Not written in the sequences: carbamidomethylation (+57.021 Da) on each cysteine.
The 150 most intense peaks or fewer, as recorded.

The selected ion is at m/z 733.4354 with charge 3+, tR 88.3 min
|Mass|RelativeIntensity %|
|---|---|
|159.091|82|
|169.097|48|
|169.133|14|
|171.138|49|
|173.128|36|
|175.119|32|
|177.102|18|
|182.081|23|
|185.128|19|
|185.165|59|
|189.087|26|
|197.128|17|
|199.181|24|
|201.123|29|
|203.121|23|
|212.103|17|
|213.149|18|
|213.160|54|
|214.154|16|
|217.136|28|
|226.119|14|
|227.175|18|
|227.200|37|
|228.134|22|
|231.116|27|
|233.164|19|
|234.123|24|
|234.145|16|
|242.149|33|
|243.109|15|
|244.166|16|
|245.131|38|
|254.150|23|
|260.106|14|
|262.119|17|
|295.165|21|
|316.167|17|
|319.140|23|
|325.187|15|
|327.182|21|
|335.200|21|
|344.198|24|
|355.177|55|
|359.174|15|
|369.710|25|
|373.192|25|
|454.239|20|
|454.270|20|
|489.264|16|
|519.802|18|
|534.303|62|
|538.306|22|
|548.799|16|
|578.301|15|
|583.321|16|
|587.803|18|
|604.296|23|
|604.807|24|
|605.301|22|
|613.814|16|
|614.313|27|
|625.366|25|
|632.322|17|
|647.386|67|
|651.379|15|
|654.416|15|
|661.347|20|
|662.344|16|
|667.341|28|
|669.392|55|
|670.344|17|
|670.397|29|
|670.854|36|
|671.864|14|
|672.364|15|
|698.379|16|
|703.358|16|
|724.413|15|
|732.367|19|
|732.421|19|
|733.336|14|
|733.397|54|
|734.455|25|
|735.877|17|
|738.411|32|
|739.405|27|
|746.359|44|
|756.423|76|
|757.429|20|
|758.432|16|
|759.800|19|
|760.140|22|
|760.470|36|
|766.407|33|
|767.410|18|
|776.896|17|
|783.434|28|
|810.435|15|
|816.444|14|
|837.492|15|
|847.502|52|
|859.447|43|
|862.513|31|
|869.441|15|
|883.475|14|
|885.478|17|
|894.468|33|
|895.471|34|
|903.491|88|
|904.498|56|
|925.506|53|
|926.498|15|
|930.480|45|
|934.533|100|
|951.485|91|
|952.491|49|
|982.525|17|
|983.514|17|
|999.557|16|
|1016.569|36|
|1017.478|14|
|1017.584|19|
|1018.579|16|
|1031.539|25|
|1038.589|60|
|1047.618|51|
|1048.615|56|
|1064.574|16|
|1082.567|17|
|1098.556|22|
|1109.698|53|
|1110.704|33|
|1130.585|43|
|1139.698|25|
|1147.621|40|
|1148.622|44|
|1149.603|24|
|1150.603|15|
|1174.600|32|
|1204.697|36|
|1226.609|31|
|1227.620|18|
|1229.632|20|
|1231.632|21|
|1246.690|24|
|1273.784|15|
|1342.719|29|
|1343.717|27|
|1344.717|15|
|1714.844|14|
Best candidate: LDKVNQVQIILSSILPYVR [99%]
PTMs: none
Elemental formula: C101H172N26O28
Mass error: +0.4 ppm
Explained intensity: 15%
Protein's organism: Drosophila melanogaster
Cleavage: one end was not made by the enzyme
Residues whose order the peaks leave open: L1-Q6, V7-Q8, P16-V18
What each peak is: 175.12: y1+, 201.12: a2+, 519.80: b9++, 534.30: y4+, 647.39: y5+, 698.38: b6+, 760.47: y6+, 847.50: y7+, 925.51: b8+, 934.53: y8+, 1038.59: b9+, 1047.62: y9+, 1048.62: y9+ 13C, 1273.78: y11+

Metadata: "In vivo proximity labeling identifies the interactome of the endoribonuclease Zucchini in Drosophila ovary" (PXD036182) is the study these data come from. Organism of origin: Drosophila melanogaster. The sample: material: ovary; genotype: transgenic Zucchini-TurboID; treatment: bait: Zucchini-TurboID; extract: streptavidin-enriched biotinylated peptides. Protease for the digest: trypsin. Data were collected with HCD fragmentation on Orbitrap Eclipse.